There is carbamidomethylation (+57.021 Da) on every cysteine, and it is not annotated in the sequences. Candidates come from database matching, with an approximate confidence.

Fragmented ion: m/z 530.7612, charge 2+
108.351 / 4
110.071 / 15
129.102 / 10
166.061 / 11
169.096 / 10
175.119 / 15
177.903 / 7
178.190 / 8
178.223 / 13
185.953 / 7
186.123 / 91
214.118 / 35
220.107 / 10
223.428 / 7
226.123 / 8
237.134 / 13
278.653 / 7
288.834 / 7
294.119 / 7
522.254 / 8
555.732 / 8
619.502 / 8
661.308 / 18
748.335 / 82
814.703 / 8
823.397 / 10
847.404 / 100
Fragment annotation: 175.119 = y1 +R; 661.308 = y5; 748.335 = y6 +S; 847.404 = y7 +V; 214.118 = b2 +NV; 186.123 = a2; 110.071 = Imm-H
Top candidate: NVVSGEHYR
How sure: very strong, 99%
Next best: nothing close
Chemical formula: C45H69N15O15
Monoisotopic mass: 1059.5098 Da
Mass error: -1.8 ppm
Cleavages seen: 4 of 8
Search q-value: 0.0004
Taxon: Homo sapiens
Residues the ladder does not order: N1-V2, G5-Y8

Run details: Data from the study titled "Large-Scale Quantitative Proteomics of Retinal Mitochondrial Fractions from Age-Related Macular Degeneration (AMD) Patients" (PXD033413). The specimen is from Homo sapiens. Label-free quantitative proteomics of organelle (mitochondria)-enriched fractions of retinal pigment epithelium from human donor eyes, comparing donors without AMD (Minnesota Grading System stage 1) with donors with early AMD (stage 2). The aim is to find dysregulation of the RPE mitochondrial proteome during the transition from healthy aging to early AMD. The sample: material: retinal pigment epithelium, organelle-enriched fraction; clinical group: early AMD (Minnesota Grading System stage 2). Digest: trypsin. Source instrument: Orbitrap Fusion Lumos.